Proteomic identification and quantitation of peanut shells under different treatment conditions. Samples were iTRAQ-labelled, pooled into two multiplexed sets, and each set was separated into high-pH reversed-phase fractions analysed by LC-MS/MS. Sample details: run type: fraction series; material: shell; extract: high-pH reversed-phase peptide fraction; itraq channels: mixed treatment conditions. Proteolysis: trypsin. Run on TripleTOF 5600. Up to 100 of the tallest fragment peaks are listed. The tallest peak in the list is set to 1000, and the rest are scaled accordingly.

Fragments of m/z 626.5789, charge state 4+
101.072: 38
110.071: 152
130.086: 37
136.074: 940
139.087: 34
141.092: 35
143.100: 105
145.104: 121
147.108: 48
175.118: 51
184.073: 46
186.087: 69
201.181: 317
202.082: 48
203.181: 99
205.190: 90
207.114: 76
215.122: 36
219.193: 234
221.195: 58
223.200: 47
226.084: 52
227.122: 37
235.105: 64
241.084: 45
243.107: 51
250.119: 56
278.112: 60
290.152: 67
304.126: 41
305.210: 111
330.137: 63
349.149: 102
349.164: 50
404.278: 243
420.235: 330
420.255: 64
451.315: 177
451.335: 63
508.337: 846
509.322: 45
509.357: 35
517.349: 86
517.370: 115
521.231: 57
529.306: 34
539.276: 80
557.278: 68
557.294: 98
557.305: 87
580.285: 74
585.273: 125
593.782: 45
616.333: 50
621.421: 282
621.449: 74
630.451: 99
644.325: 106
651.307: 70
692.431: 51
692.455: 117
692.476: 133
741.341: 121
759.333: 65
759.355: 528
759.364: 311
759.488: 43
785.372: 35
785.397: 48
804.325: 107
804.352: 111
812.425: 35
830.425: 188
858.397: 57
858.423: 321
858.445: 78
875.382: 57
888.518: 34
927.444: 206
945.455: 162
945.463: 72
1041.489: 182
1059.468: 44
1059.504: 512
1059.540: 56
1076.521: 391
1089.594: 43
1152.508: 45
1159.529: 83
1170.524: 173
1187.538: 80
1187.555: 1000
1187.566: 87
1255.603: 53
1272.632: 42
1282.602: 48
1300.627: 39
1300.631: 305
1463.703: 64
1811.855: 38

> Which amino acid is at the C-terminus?
Lysine (K).

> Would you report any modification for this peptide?
Yes; an iTRAQ 8-plex tag on the N-terminus and an iTRAQ 8-plex tag on K17.

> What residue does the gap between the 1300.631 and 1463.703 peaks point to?
The spacing comes out at 163.072. That corresponds to tyrosine (Y), residue mass 163.063.

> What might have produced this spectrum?
[+304.2054]-DHSDVSNQLYANYAIGK[+304.2054], almost certain

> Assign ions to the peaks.
451.32 y1; 508.34 y2; 621.42 y3; 692.46 y4; 420.24 b1; 557.29 b2; 644.33 b3; 759.36 b4; 858.42 b5; 945.46 b6; 1059.50 b7; 1187.56 b8; 1300.63 b9; 1463.70 b10; 1811.86 b13; 741.34 b4-H2O; 927.44 b6-H2O; 1041.49 b7-H2O; 1170.52 b8-NH3; 585.27 b8-H2O++; 759.36 b11-NH3++; 529.31 a2; 616.33 a3; 830.43 a5; 184.07 internal SN-H2O; 186.09 internal AN; 202.08 internal SN; 207.11 internal YA-CO; 235.11 internal YA; 243.11 internal NQ; 250.12 internal NY-CO; 278.11 internal NY; 330.14 internal SNQ; 349.15 internal YAN; 110.07 H immonium; 136.07 Y immonium; 305.21 whole tag

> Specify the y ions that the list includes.
y1, y2, y3 and y4.

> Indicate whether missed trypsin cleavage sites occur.
Zero missed sites.